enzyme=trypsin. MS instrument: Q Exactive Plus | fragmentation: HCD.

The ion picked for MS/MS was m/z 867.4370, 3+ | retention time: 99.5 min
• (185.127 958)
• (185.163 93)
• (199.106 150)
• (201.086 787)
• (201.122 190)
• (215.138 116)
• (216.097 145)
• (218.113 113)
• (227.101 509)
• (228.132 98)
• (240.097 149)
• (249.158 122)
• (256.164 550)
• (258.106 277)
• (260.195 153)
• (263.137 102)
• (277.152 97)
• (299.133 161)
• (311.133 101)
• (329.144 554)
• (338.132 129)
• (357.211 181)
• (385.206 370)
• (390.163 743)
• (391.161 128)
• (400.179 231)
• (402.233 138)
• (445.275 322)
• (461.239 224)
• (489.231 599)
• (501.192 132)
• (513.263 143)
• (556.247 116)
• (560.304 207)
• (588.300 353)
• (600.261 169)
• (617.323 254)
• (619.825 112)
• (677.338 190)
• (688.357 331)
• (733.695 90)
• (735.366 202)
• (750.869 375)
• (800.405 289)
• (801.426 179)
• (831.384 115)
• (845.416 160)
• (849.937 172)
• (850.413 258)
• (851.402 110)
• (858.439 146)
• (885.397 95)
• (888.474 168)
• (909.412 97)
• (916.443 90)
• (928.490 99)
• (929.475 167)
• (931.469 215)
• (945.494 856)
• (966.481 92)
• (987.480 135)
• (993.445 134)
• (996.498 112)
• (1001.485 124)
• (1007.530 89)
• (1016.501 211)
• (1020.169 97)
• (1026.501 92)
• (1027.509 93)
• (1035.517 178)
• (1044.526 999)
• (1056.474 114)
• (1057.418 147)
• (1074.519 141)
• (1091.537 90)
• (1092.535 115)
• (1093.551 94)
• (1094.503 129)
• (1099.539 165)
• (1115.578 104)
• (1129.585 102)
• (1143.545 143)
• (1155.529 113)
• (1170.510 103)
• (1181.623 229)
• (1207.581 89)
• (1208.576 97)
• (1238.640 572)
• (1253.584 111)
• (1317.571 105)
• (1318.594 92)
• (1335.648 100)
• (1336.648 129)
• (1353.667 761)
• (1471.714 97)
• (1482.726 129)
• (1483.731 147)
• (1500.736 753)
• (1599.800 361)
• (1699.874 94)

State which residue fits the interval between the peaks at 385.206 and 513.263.
Gap 128.057: glutamine (Q), residue mass 128.059.

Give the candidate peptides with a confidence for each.
* AIAEQPEYVVFN(deam)GHVGSIAGDNALK: 0.99

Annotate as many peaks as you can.
mz,ion
185.13,b2
199.11,int. PE-28
201.09,int. AE
201.12,int. SI
227.10,int. PE
240.10,int. EQ-18
256.16,b3
258.11,int. EQ
260.20,y2
263.14,int. YV
311.13,int. AEQ-18
329.14,int. AEQ
357.21,a4
385.21,b4
390.16,int. PEY
445.28,y4
461.24,int. VVFN(deam)
489.23,int. PEYV
513.26,b5
560.30,y5
588.30,int. PEYVV
617.32,y6
619.83,y13(2+)
677.34,y14(2+)
688.36,y7
735.37,int. PEYVVF
750.87,y15(2+)
800.41,y16(2+)
849.94,y17(2+)
885.40,b8-17
888.47,y9
931.47,y18(2+)
945.49,y10
987.48,y19-17(2+)
1001.49,b9
1035.52,y20-18(2+)
1044.53,y20(2+)
1099.54,y21-18(2+)
1181.62,y12
1208.58,y23(2+)
1238.64,y13
1335.65,y14-18
1336.65,y14-17
1353.67,y14
1482.73,y15-18
1483.73,y15-18 13C
1500.74,y15
1599.80,y16

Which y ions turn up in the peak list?
y2, y4, y5, y6, y7, y9, y10, y12, y13, y14, y15, y16, y17, y18, y20 and y23.

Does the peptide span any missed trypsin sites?
Missed sites: 0.

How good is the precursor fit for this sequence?
The error is -1.0 ppm relative to the theoretical m/z of 867.4379.